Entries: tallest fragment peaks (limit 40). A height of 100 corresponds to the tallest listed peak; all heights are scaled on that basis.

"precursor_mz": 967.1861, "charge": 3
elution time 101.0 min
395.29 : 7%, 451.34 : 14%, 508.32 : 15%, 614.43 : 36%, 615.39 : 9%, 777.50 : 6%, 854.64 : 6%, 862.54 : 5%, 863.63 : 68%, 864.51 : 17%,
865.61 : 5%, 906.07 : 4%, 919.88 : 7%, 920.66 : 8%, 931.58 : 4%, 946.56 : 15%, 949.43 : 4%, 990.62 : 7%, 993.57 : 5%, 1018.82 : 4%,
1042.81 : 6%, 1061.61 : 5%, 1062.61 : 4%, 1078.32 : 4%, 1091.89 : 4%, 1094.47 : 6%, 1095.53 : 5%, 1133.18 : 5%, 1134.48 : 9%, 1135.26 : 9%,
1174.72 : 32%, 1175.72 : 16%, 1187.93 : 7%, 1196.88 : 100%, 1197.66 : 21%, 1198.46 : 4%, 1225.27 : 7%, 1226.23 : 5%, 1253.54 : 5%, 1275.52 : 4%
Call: (+42.01)-AAPLIPLSQQIPTGNSLYESYYK(+304.21)
Match probability: 0.90
Modifications: acetylation on the N-terminus and a TMTpro tag on K23; Formula: C128[13C]7H208N28[15N]2O40; Calculated monoisotopic mass: 2898.5340 Da; Precursor error: +0.9 ppm; Taxon: Homo sapiens
Peak assignments:
395.29	b4
451.34	y1
508.32	b5
614.43	y2
615.39	y2 isotope
777.50	y3
854.64	y12-18^2
863.63	y12^2
864.51	y4
865.61	y4 isotope
993.57	y5
1018.82	b19^2
1061.61	b10
1062.61	b10 isotope
1134.48	b21-18^2
1174.72	b11
1175.72	b11 isotope
1196.88	y18^2
1225.27	b22^2

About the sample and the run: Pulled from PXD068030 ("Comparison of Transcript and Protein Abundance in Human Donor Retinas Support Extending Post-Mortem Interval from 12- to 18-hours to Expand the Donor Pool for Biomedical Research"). Sample species: Homo sapiens. Experimental condition: material: retina (macular punch inferior to fovea); mixed in multiplex: post-mortem interval 12 h and 18 h, 7 donors; fraction: high pH fraction 29% acetonitrile. Proteolysis was carried out with trypsin. Acquisition details: instrument Orbitrap Eclipse, fragmentation CID. Fragment m/z values are accurate only to about 0.5.